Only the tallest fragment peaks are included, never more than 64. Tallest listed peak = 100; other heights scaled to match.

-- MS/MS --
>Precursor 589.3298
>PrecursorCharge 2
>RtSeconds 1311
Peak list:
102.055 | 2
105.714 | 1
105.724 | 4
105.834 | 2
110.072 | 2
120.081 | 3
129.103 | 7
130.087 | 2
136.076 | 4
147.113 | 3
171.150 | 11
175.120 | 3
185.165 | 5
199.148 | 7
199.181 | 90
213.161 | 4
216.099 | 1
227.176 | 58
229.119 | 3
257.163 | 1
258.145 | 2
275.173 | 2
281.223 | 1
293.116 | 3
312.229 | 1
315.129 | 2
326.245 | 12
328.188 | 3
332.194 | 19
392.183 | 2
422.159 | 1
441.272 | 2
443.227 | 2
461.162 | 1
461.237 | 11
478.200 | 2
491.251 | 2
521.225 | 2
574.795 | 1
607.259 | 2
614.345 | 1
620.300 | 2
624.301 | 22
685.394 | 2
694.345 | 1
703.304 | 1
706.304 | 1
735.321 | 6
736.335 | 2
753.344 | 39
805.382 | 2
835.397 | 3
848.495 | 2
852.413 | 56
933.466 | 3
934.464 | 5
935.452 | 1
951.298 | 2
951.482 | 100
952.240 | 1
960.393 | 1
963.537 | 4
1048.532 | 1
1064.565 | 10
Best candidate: IIVVEYEGQK
Confidence: near certain
Could also be: none found
Formula: C54H88N12O17
Share of listed intensity explained: 86%
Backbone bonds with an ion: 9 of 9
Protein: Chemotaxis protein CheW (SAMN02745219_00455, A0A1M6BNE9)
Location: 76-85
Stretches of unproven order: none
Peak identities: {"immonium E": 102.055, "y1-H2O": 129.103, "y1-NH3": 130.087, "immonium Y": 136.076, "y1": 147.113, "internal IV-CO": 185.165, "a2": 199.181, "internal IV": 213.161, "b2": 227.176, "internal VE": 229.119, "y2-H2O": 257.163, "y2-NH3": 258.145, "y2": 275.173, "internal EY": 293.116, "internal IVV": 312.229, "internal EGQ": 315.129, "b3": 326.245, "internal VVE": 328.188, "y3": 332.194, "internal VEY": 392.183, "internal EYE": 422.159, "internal IVVE": 441.272, "y4-H2O": 443.227, "y4": 461.237, "internal VVEY": 491.251, "internal VEYE": 521.225, "y5": 624.301, "y6": 753.344, "y7": 852.413, "y8-H2O": 933.466, "y8": 951.482, "y9": 1064.565}

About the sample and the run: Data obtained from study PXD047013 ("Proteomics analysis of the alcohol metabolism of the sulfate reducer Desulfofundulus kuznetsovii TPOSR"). Sampled organism(s): Desulfofundulus sp. TPOSR. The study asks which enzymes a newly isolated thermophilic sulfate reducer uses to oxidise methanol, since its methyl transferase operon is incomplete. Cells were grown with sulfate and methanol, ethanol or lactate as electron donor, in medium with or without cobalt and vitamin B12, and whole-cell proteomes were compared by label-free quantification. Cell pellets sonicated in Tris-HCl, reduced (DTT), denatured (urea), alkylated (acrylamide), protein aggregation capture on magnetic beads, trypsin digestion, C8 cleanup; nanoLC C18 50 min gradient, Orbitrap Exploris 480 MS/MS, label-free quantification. Sample details: strain: TPOSR (DSM 110707); genome: GCF_011393055.1; material: cells; treatment: lactate (20 mM) as electron donor; time: mid-exponential phase. enzyme=trypsin. Spectra were recorded on Orbitrap Exploris 480 using HCD fragmentation.